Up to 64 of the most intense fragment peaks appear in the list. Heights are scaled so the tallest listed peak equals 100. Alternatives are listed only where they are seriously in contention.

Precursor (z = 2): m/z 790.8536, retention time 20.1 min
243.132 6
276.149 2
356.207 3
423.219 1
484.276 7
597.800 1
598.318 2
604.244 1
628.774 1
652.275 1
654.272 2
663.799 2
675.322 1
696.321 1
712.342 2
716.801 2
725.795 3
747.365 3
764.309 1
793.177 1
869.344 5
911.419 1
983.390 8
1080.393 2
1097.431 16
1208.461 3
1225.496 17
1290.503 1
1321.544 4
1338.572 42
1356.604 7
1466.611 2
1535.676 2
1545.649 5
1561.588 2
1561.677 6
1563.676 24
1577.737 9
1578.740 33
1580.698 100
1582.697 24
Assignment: LEIQNNSEDDFEK
Chance of being right: 0.99
Modified residues: none
Chemical formula: C66H101N17O28
Precursor error: -4.8 ppm
Share of listed intensity explained: 62%
Cleavages seen: 7 of 12
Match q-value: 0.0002
From protein: Extragenic suppressor of kinetochore protein 1 (PDIGIT_LOCUS3482, A0A9W4XJ64)
Protein positions: 470-482
Species: Periconia digitata
Order taken from the database: L1-E2, S7-D10, E12-K13
Ion assignments:
| m/z | ion |
|---|---|
| 1580.70 | prec |
| 1338.57 | y11 |
| 1225.50 | y10 |
| 1097.43 | y9 |
| 983.39 | y8 |
| 484.28 | b4 |
| 243.13 | b2 |
| 869.34 | y7 |
| 1321.54 | y11-NH3 |
| 1208.46 | y10-NH3 |
| 725.80 | y12-NH3^2 |
| 598.32 | b5 |
| 1080.39 | y9-NH3 |
| 276.15 | y2 |
| 604.24 | y10-H2O^2 |
| 911.42 | b8-NH3 |
| 423.22 | y3 |
| 764.31 | y6-H2O |

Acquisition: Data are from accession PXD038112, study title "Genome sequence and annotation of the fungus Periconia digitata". The sample was sourced from Periconia digitata. Sample conditions: strain: Y3 (CNCM I-4278); material: mycelium. Peptides were generated by digestion with trypsin. Data were collected on timsTOF Pro.